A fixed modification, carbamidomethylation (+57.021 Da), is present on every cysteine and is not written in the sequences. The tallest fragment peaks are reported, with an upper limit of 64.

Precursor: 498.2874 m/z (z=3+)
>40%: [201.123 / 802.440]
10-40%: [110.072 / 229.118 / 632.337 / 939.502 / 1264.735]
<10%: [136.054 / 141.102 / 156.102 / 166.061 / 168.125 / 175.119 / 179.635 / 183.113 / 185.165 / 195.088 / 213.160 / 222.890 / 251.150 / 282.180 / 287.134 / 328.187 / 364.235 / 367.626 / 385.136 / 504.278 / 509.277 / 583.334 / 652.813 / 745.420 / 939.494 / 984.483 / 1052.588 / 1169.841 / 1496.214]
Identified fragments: 110.072 -> imm H; 175.119 -> y1; 185.165 -> internal-LV-CO; 195.088 -> internal-HG; 201.123 -> a2; 213.160 -> internal-LV; 229.118 -> b2; 251.150 -> internal-LH; 287.134 -> y2-NH3; 328.187 -> b3; 364.235 -> internal-LLH; 504.278 -> y4; 583.334 -> y11^2; 632.337 -> y6; 745.420 -> y7; 802.440 -> y8; 939.502 -> y9; 1052.588 -> y10; 1264.735 -> y12
First choice: DLVLLHGLGASLER
Confidence in the match: firm, 99%
Other candidates: none found
Modifications: none
Elemental formula: C66H113N19O20
Precursor error: -0.4 ppm
Matched intensity: 89%
Cleavages seen: 9 of 13
From protein: Putative alpha/beta hydrolase fold protein (NVIE_002500, A0A060HLJ6)
Residues: 33-46
Precursor neutral mass: 1491.840 Da
Order taken from the database: D1-L2, G9-A10, S11-E13

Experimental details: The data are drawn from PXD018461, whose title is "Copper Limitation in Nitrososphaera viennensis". Origin (species): Nitrososphaera viennensis EN76. The sample: strain: EN76; material: cells; treatment: copper limitation (TETA chelator); time: 13 days; extract: TRIzol protein extract. Digestion: trypsin. Source instrument: Q Exactive Plus. Fragments with a clear isotope pattern were recalculated as singly charged ions.